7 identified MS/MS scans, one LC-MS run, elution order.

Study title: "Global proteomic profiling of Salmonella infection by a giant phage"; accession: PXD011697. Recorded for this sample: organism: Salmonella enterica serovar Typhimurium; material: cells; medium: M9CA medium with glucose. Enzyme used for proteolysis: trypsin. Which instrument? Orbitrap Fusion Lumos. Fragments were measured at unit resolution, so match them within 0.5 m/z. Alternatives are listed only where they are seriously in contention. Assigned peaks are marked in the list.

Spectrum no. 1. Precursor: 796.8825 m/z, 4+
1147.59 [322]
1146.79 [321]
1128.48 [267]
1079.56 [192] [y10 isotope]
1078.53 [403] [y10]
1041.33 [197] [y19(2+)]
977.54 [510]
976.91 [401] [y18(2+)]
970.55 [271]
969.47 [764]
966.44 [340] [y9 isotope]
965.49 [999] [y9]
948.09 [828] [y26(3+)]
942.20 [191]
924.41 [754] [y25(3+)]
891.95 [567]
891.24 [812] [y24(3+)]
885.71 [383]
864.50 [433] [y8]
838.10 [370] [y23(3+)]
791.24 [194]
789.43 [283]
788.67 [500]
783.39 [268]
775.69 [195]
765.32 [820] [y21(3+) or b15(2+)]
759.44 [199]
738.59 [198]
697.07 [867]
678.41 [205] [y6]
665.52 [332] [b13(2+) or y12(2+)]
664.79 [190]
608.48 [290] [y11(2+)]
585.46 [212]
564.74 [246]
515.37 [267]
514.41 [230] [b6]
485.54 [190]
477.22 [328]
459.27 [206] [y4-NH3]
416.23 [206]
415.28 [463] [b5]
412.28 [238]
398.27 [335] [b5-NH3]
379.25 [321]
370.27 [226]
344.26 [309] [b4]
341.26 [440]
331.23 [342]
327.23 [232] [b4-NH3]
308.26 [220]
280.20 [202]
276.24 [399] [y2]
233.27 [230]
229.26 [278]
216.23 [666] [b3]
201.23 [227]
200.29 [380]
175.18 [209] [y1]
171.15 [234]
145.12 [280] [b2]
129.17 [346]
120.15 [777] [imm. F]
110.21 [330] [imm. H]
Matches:
1. SGAQAVC(cam)FAPDKPQADVINHLTGEAMAETR [secure, 99%]

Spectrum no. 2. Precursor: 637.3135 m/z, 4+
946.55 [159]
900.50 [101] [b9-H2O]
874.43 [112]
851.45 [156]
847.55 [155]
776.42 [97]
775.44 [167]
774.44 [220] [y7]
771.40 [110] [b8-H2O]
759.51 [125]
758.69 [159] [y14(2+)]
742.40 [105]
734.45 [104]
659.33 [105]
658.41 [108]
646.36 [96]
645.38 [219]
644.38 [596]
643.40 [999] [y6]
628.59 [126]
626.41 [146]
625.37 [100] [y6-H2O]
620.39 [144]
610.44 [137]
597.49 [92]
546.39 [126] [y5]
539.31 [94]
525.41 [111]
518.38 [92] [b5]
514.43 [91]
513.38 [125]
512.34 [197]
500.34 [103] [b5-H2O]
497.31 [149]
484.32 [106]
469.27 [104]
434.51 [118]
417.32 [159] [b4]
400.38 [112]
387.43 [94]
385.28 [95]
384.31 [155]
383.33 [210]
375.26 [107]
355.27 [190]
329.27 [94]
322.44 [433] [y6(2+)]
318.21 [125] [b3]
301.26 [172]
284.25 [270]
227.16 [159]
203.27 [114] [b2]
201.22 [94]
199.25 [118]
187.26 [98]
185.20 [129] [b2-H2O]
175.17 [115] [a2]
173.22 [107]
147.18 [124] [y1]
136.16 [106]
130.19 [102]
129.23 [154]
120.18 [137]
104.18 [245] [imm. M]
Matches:
1. TTDVTGTIELPEGVEMVMPGDNIK [secure, 99%]

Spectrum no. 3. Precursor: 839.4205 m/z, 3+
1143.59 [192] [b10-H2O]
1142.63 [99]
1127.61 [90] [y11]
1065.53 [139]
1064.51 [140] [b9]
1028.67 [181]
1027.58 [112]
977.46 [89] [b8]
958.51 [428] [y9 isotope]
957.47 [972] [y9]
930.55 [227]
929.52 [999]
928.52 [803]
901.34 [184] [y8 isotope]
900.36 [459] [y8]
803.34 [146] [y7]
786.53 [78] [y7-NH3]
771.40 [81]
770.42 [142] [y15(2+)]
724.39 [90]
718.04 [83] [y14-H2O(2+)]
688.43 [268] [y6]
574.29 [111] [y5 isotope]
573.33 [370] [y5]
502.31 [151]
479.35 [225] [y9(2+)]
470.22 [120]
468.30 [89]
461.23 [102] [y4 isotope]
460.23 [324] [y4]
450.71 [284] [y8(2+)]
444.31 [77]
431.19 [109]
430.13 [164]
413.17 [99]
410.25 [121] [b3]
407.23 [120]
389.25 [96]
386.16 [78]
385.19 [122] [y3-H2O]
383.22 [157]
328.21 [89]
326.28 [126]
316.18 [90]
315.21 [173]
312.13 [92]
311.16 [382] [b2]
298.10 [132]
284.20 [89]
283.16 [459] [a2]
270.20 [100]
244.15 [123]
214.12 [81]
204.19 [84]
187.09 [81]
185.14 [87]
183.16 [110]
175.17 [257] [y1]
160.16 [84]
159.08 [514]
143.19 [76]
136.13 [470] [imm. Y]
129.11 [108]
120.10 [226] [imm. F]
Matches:
1. YFVLM(ox)GHLSPLDGIGPDDIGLDR [secure, 99%]

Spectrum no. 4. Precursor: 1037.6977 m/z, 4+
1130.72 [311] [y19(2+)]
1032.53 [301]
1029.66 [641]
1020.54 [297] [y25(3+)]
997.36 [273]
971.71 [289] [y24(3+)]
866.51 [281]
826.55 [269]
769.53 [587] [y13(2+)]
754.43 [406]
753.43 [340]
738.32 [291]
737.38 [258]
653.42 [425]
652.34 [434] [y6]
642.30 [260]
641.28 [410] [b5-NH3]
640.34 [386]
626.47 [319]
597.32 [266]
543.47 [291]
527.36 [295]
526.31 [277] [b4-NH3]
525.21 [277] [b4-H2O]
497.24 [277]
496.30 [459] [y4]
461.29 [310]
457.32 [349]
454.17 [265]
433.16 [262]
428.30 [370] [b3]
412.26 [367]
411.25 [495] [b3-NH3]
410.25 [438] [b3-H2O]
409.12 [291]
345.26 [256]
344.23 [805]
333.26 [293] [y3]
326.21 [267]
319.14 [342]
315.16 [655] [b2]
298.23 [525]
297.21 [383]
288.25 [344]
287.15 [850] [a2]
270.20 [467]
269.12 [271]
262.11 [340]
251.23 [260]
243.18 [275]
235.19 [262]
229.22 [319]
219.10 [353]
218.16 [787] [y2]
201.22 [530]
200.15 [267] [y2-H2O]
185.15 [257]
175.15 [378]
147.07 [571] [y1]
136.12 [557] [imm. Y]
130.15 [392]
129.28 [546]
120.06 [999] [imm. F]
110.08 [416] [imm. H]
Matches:
1. QWLDDLGM(ox)NFFEC(cam)DTC(cam)QALHLPHM(ox)QNFDGVYDAK [probable, 90%]

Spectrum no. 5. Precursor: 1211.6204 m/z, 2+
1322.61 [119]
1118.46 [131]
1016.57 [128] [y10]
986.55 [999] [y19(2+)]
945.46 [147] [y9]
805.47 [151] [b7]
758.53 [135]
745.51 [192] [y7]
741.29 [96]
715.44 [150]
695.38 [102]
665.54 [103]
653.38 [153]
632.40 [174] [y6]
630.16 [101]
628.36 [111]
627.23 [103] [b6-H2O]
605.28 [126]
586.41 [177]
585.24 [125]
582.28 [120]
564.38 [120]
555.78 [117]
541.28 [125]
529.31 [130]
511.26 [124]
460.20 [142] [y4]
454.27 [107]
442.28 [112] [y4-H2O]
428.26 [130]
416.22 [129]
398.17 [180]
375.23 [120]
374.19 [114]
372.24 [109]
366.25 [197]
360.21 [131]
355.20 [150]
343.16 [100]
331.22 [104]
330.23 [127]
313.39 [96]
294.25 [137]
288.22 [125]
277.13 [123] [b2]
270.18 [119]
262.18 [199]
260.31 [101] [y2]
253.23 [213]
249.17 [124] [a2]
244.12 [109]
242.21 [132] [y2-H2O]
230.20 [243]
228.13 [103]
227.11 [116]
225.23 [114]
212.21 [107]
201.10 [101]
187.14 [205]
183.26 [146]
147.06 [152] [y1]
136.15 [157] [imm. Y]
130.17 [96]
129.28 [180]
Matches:
1. IYSSPPC(cam)FGAQVVATVLGDEALK [secure, 99%]

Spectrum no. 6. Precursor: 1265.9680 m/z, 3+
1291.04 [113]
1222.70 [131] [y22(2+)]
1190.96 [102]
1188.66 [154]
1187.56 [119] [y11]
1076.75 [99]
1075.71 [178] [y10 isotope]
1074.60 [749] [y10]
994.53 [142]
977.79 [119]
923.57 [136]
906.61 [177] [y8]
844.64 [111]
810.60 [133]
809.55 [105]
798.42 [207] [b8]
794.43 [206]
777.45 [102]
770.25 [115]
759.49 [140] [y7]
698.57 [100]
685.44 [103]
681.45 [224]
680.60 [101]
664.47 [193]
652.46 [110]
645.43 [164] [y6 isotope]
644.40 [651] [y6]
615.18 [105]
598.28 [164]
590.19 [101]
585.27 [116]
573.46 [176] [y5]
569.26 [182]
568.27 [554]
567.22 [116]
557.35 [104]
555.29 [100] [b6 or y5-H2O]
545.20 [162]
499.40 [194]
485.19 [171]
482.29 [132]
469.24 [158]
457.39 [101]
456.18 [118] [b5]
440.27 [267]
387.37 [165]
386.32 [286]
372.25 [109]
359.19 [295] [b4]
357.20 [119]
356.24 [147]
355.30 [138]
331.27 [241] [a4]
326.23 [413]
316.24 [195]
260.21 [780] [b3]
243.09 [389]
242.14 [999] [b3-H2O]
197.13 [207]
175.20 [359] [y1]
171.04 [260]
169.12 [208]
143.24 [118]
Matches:
1. TSAVPVENQIIEAPAM(ox)VFESQHDVLPAFDAGLLDR [probable, 90%]

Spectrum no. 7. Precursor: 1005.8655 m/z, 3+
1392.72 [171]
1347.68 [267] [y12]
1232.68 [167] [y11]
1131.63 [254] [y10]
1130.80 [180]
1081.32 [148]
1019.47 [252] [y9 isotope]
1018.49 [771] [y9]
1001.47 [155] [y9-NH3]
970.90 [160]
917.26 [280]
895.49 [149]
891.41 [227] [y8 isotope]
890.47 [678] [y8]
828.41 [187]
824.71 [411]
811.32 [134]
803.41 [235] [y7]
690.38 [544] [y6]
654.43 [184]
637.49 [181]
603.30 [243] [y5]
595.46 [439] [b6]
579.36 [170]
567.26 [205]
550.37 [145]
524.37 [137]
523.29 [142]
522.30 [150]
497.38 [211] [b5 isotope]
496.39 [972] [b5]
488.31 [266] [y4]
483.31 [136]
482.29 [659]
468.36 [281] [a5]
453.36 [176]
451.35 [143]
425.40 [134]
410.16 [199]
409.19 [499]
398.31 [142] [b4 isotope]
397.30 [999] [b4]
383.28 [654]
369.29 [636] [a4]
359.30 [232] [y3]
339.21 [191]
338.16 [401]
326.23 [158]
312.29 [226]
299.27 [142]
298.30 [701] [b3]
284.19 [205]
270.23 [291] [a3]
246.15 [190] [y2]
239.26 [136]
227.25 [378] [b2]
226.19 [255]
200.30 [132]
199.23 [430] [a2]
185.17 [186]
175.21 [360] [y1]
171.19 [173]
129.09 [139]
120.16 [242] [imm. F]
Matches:
1. LIAVVVPQINNNM(ox)FVDTIQSLSDELAR [secure, 99%]